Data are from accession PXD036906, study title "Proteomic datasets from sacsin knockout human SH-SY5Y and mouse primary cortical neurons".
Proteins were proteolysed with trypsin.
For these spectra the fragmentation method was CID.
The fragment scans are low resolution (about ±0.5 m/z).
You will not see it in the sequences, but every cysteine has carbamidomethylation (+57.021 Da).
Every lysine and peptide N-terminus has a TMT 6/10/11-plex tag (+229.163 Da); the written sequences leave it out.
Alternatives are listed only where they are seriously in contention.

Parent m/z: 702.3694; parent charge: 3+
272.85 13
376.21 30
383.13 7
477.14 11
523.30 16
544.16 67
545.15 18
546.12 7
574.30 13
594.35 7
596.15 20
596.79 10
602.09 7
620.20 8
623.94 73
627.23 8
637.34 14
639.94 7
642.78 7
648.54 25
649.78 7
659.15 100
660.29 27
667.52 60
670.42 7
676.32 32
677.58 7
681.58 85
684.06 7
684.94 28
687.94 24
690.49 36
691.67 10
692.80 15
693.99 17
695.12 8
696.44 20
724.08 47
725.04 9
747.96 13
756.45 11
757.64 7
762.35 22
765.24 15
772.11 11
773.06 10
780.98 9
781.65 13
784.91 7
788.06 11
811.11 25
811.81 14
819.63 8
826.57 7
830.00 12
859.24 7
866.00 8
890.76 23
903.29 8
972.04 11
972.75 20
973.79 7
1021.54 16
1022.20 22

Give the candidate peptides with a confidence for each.
NPWYIDEVAEDPAK (99%)

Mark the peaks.
* 659.15 = y4 or b9(2+)
* 623.94 = b8(2+)
* 544.16 = y3 or y8(2+)
* 724.08 = b10(2+)
* 376.21 = y1
* 696.44 = precursor-18(3+)
* 574.30 = b7(2+)
* 830.00 = b12(2+)
* 627.23 = b3
* 903.29 = b5
* 859.24 = y6

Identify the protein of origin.
Ubiquitin carboxyl-terminal hydrolase CYLD (Cyld, Q80TQ2), residues 369 to 382.

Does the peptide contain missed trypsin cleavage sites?
No missed sites.